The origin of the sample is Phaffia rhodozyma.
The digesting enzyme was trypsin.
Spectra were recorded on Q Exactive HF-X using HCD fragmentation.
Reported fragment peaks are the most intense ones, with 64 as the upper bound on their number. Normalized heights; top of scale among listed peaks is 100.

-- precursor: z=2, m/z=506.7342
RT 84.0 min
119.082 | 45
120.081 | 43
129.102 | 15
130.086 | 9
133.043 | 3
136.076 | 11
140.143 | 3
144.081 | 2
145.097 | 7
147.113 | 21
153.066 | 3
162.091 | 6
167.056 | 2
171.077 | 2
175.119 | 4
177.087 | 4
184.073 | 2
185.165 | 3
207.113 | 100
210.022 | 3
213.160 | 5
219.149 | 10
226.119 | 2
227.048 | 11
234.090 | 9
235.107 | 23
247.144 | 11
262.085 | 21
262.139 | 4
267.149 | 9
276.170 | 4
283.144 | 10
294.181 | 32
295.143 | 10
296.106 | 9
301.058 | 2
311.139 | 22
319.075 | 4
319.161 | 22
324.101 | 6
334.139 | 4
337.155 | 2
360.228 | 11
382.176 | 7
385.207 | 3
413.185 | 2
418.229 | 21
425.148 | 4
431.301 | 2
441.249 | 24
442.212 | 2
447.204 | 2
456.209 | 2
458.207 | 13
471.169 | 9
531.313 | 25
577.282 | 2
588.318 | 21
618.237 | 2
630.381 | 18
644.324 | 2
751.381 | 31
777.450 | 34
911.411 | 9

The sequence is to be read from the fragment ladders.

At charge 2+, a precursor m/z of 506.7342 gives a neutral mass of 1011.454 Da.

y series, read from the C-terminus, starting from water plus a proton (19.018):
y1 147.113: +128.095 = K
y2 294.181: +147.068 = F
y3 441.249: +147.068 = F
y4 588.318: +147.069 = F
y5 751.381: +163.063 = Y
y6 911.411: +160.030 = C(+57.02)
Interval from the last y ion to the full peptide (MH+): 101.05 = T

b ions in order from the N-terminus, measured from a proton (1.007):
b2 262.085: +261.078 = a gap consistent with C(+57.02) + T, or M(+15.99) + N
b3 425.148: +163.063 = Y

Answer: the peptide is TC(+57.02)YFFFK, with calculated mass 1011.452 Da.

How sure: 99%
Interpreted peaks: 120.081 is imm. F, 294.181 is y2, 751.381 is y5, 441.249 is y3, 147.113 is y1, 262.085 is b2, 588.318 is y4, 129.102 is y1-H2O, 458.207 is internal-YFF, 136.076 is imm. Y, 130.086 is y1-NH3, 911.411 is y6, 471.169 is internal-C(+57.02)YF, 234.090 is a2, 276.170 is y2-H2O, 425.148 is b3, 133.043 is imm. C(cam), 456.209 is y6(2+), 618.237 is internal-C(+57.02)YFF, 442.212 is internal-FFF
Probable co-eluting peptide: SFFVLVGDK [z=2] - 235.107 is b2, 262.139 is y2, 319.161 is y3, 382.176 is b3, 418.229 is y4, 531.313 is y5, 630.381 is y6, 777.450 is y7